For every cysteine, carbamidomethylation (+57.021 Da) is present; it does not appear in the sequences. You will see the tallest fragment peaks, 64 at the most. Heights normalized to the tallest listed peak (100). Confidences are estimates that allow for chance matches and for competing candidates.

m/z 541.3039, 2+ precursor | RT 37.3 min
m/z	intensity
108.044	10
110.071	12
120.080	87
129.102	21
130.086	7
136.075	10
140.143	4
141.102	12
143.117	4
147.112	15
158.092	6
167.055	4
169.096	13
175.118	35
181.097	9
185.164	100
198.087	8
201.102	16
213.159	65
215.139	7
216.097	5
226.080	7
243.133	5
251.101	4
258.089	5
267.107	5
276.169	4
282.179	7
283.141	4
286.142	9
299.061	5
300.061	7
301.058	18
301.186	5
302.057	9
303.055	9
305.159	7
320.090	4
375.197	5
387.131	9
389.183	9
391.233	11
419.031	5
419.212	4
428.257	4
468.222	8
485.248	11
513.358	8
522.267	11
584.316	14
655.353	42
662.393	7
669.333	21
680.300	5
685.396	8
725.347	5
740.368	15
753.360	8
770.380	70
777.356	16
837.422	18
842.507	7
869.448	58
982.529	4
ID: VLVN(deam)AVYFR (prob. 99%)
PTMs: deamidation on N4 | Molecular formula: C52H80N12O13 | Precursor error: -3.3 ppm | Organism: Homo sapiens | Observed mass: 1080.593 Da | Residues whose order the peaks leave open: Y7-F8
Annotated peaks: {"imm F": 120.080, "imm Y": 136.075, "y1-NH3": 158.092, "y1": 175.118, "a2": 185.164, "b2": 213.159, "y2-NH3": 305.159, "y3-NH3": 468.222, "y3": 485.248, "y4": 584.316, "y5": 655.353, "y6-NH3": 753.360, "y6": 770.380, "y7": 869.448, "y8": 982.529}

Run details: Sample from Homo sapiens. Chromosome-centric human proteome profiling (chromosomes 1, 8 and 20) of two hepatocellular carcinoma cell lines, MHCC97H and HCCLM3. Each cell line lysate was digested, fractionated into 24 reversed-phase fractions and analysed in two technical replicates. Recorded for this sample: run type: fraction series; strain: HCCLM3; material: cells; health: hepatocellular carcinoma; method: Q Exactive, data-dependent LC-MS/MS. Fragmentation | HCD.